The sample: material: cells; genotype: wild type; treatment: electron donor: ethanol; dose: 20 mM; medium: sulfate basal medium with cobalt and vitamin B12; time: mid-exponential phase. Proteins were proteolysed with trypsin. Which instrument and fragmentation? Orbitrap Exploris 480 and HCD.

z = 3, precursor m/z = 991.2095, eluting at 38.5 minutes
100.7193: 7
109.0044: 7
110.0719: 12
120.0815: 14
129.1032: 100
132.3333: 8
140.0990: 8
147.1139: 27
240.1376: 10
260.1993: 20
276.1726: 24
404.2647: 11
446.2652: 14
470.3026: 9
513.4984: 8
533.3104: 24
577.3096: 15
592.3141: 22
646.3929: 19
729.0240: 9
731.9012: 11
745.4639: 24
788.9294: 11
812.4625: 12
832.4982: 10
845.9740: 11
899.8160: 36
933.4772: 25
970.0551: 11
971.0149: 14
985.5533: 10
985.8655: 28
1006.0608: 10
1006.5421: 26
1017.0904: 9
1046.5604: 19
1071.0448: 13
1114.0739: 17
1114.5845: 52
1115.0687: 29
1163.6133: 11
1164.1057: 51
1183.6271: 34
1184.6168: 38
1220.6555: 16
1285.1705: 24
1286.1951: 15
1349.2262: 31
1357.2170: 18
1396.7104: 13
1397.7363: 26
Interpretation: FKKEIVSEATTDLINVHINEIMGELK
Reliability: very strong
Chemical formula: C132H219N33O42S
Calculated mass: 2970.5736 Da
Mass error: +11.1 ppm
Bond coverage: 14 of 25
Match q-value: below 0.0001
Source protein: Trigger factor (tig, A0A4P6HLQ3)
Residues: 58-83
Neutral mass: 2970.607 Da
Interpreted peaks: 110.0719: imm H, 120.0815: imm F, 129.1032: y1-18, 147.1139: y1, 260.1993: y2, 276.1726: b2, 404.2647: b3, 446.2652: y4, 470.3026: internal KEIV, 533.3104: b4, 577.3096: y5, 592.3141: y10^2, 646.3929: b5, 731.9012: b13^2, 745.4639: b6, 832.4982: b7, 933.4772: y8, 1046.5604: y9, 1114.0739: y20^2, 1163.6133: y21^2, 1183.6271: y10